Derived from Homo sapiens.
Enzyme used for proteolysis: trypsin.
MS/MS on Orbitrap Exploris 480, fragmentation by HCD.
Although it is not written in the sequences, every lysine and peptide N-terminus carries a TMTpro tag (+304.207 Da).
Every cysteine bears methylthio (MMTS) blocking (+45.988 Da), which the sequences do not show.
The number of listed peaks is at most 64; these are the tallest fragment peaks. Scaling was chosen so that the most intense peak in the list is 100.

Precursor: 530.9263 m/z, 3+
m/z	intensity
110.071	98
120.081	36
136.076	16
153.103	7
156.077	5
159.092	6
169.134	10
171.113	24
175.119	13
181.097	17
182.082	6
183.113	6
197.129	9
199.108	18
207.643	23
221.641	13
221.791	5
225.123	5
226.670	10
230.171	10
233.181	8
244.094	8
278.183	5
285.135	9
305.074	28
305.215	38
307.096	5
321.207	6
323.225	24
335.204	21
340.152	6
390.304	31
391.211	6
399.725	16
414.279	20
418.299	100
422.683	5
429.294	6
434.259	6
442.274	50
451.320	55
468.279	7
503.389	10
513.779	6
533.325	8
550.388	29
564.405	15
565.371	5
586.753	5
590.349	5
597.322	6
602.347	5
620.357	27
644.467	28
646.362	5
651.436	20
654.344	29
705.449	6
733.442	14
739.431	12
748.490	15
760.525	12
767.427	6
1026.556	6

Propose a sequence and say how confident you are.
1. HLNEIDLFHC: secure

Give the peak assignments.
110.071 (immonium H), 442.274 (b1), 305.215 (cleaved tag), 120.081 (immonium F), 305.074 (y2), 335.204 (b3++), 414.279 (a1), 399.725 (b4++), 221.641 (b1++), 513.779 (b6++), 1026.556 (b6), 391.211 (b4-NH3++), 278.183 (b2++)